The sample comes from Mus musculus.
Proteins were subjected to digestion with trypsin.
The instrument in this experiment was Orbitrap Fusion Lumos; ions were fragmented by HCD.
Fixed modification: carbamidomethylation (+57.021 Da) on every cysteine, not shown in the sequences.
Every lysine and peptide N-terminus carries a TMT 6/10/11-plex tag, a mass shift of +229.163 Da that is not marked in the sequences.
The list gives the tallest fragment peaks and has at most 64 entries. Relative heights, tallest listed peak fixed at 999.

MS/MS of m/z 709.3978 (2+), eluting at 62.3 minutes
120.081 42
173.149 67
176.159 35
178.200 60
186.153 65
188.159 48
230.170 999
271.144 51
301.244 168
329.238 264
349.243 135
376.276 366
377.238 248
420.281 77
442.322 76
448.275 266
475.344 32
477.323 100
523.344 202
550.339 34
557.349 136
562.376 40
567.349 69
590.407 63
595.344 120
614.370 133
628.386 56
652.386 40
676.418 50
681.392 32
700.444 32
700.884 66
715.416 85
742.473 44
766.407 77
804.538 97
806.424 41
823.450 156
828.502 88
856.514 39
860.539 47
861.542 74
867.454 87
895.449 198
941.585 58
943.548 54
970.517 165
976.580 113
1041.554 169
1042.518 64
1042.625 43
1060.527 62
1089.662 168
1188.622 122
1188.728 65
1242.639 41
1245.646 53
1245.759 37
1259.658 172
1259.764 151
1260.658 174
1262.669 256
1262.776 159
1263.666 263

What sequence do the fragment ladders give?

The precursor, m/z 709.3978 with charge state 2+, has neutral mass 1416.781 Da.

Reading the y ions from the C-terminus, with water plus a proton (19.018) as the start:
y1 376.276: +357.258 = K(+229.16)
y2 523.344: +147.068 = F
y3 652.386: +129.042 = E
y5 823.450: +171.064 = maybe G + N; order not shown
y6 970.517: +147.067 = F
y7 1041.554: +71.037 = A
From the final y ion to the full peptide (MH+): 376.23 = F with the terminal +229.16

The b-ion series, read from the N-terminus, with a start of 1.007 (one proton):
b1 377.238: +376.231 = F with the terminal +229.16
b2 448.275: +71.037 = A
b3 595.344: +147.069 = F
b5 766.407: +171.063 = maybe G + N; order not shown
b6 895.449: +129.042 = E
b7 1042.518: +147.069 = F
From the last b ion up to MH+ less water: 357.26 = K(+229.16)

The steps fix FAF[gap 171.063]EFK, where a mass stands for residues that they leave open.

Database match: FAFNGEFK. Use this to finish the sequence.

171.063: NG, 171.064 by calculation
Its calculated mass is 1416.781 Da, and the precursor gives 1416.781.

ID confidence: secure
Labelled peaks:
  120.081 imm. F
  230.170 whole tag
  349.243 a1+
  376.276 y1+
  377.238 b1+
  420.281 a2+
  448.275 b2+
  523.344 y2+
  567.349 a3+
  595.344 b3+
  652.386 y3+
  700.884 parent-NH3++
  766.407 b5+
  806.424 y5-NH3+
  823.450 y5+
  867.454 a6+
  895.449 b6+
  970.517 y6+
  1041.554 y7+
  1042.518 b7+
Probably mixed in: VLDALNSVK [z=2] - b2+ 442.322, y2+ 475.344, b3+ 557.349, y3+ 562.376, b4+ 628.386, y4+ 676.418, y6+ 860.539